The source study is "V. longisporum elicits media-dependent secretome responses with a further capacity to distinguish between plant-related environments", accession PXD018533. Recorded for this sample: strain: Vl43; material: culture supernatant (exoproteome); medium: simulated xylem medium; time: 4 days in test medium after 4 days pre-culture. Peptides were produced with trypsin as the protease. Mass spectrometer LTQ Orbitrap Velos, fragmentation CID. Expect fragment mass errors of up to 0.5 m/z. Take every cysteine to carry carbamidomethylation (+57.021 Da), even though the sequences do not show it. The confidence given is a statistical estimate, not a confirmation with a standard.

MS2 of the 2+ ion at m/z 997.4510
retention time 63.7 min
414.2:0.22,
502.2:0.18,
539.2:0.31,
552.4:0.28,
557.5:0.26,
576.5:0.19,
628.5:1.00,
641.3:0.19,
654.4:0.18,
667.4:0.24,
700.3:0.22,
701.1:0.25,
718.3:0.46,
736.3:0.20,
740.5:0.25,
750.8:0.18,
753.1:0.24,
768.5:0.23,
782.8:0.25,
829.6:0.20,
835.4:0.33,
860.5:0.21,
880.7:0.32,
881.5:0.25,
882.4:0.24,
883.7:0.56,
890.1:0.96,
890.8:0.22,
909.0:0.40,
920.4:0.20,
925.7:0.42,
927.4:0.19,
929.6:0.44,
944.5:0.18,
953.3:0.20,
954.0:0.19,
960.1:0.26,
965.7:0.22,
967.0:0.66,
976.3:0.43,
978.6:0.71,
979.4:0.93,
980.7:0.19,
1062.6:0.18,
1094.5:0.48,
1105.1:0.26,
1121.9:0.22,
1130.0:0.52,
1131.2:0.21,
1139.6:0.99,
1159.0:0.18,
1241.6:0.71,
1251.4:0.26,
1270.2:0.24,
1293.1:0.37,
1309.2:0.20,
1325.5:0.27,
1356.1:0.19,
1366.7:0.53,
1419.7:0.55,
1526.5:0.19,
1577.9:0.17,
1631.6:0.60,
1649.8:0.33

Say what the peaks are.
628.5 [y6] | 890.1 [y15²⁺ or y8] | 1241.6 [y11] | 1631.6 [y14] | 1419.7 [b12-H2O] | 1366.7 [b11] | 1094.5 [y10] | 1649.8 [b14] | 1251.4 [b10] | 557.5 [y5] | 753.1 [b6] | 736.3 [b6-NH3]

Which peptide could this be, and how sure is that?
TNFFNEFGFFDAPDPTK, probability 99%